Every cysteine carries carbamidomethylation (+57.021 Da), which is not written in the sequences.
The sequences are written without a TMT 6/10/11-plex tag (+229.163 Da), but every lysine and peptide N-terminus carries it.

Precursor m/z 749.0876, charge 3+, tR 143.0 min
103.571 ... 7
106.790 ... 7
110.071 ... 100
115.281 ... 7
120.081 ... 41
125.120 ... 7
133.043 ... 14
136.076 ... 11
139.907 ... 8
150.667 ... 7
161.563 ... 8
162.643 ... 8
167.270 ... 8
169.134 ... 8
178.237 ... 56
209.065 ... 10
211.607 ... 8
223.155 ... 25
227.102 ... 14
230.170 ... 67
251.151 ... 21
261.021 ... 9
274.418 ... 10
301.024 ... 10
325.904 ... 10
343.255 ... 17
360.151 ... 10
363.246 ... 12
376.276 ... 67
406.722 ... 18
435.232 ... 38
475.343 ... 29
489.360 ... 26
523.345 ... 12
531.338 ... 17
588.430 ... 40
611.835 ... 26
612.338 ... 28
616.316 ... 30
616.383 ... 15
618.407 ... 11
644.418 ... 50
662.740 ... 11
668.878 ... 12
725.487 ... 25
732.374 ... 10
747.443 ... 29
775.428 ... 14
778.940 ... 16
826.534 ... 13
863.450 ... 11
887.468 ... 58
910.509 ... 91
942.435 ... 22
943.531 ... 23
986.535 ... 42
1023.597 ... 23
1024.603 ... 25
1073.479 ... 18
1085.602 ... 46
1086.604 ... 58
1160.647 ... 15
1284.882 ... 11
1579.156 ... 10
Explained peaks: 110.07 [Imm-H], 910.51 [y5], 376.28 [y1], 230.17 [cleaved tag], 887.47 [b7], 1086.60 [b9 13C], 1085.60 [b9], 986.54 [b8], 616.32 [b4], 747.44 [y4], 612.34 [b10 2+ 13C], 611.84 [b10 2+], 489.36 [y2], 1024.60 [y6 13C], 1023.60 [y6], 1160.65 [y7], 618.41 [y3], 136.08 [Imm-Y]
Peptide matches:
1. SSPDLTGVVHIYEELK: very strong, 99%
Precursor mass error: +0.1 ppm
Matched intensity: 50%
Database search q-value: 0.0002
Source protein: Target of myb1 like 2 membrane trafficking protein (TOM1L2, A0ABI8AER0)
Protein positions: 130-145
Organism: Felis catus
Precursor neutral mass: 2244.241 Da
Residues the ladder does not order: S1-D4, L5-G7

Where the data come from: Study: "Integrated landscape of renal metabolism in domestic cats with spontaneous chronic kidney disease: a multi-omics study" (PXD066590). The sample was sourced from Felis catus. Cleaved with trypsin. Source instrument: Orbitrap Fusion Lumos.